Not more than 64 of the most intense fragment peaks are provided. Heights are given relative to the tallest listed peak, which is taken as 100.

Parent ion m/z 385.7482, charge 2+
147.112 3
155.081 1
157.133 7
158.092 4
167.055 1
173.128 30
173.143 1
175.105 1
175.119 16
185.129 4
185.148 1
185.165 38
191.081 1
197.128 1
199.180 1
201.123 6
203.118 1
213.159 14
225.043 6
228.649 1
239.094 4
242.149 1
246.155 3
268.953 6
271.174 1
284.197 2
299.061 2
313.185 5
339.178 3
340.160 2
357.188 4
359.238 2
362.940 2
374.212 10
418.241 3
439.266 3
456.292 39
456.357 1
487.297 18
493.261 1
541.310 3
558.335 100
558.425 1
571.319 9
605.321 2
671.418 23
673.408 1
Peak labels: {"157.133": "int. LA-28", "158.092": "y1-17", "175.119": "y1", "185.129": "int. LA", "185.165": "a2", "213.159": "b2", "242.149": "int. IQ", "246.155": "y2", "284.197": "b3", "313.185": "int. AIQ", "357.188": "y3-17", "374.212": "y3", "487.297": "y4", "541.310": "y5-17", "558.335": "y5", "671.418": "y6"}
Top candidate: VLAIQAR, probability 0.50 / VLALQAR, probability 0.50

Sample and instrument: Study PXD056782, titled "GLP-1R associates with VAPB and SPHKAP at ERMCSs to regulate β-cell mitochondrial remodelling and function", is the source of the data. The specimen is from Rattus norvegicus. The proteins underwent trypsin digestion. Fragmentation was carried out by HCD, with Q Exactive as the instrument.